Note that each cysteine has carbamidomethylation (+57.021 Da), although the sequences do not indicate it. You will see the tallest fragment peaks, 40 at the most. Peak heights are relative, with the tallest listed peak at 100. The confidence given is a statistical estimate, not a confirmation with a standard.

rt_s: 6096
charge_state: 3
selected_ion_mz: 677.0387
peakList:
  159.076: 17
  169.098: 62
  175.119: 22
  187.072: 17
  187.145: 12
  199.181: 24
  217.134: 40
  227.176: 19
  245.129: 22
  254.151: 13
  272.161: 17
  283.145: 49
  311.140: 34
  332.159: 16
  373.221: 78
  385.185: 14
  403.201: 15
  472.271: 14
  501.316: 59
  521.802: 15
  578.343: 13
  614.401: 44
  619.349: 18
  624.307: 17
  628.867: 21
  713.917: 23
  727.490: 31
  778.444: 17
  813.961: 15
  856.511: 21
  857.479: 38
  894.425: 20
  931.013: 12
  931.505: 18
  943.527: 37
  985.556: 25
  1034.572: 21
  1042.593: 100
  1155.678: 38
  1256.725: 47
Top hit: APFSAEGLTLGEELIKPTR, probability 99%
Mods: none | Elemental formula: C91H149N23O29 | Calculated monoisotopic mass: 2028.0892 Da | Bonds covered: 13 of 18 | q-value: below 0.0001 | Taxon: Bombyx mori | Measured neutral mass: 2028.094 Da | Order not shown by the fragments: A1-P2, G7-L8, G11-E13, P17-T18
Assignments: internal-SA at 159.076 | b2 at 169.098 | y1 at 175.119 | internal-EG at 187.072 | internal-LI-CO at 199.181 | internal-PF-CO at 217.134 | internal-LI at 227.176 | internal-PF at 245.129 | internal-GLT-H2O at 254.151 | internal-GLT at 272.161 | internal-PFS at 332.159 | y3 at 373.221 | b4-H2O at 385.185 | b4 at 403.201 | y4 at 501.316 | y9 2+ at 521.802 | y10 2+ at 578.343 | y5 at 614.401 | y11 2+ at 628.867 | y13 2+ at 713.917 | y6 at 727.490 | y14 2+ at 778.444 | y15 2+ at 813.961 | y16 2+ at 857.479 | y17 2+ at 931.013 | y9 at 1042.593 | y10 at 1155.678 | y11 at 1256.725

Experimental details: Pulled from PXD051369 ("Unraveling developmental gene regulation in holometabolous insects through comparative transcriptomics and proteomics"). Material from Bombyx mori was analysed. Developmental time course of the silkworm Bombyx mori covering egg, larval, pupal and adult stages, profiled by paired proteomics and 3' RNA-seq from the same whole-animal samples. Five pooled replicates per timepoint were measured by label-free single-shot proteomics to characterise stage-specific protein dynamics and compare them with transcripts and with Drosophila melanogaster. Conditions of this sample: material: whole animal; time: pupa, day 3 post-pupation; stage: pupa. enzyme=trypsin. Instrument: Orbitrap Exploris 480; fragmentation: HCD.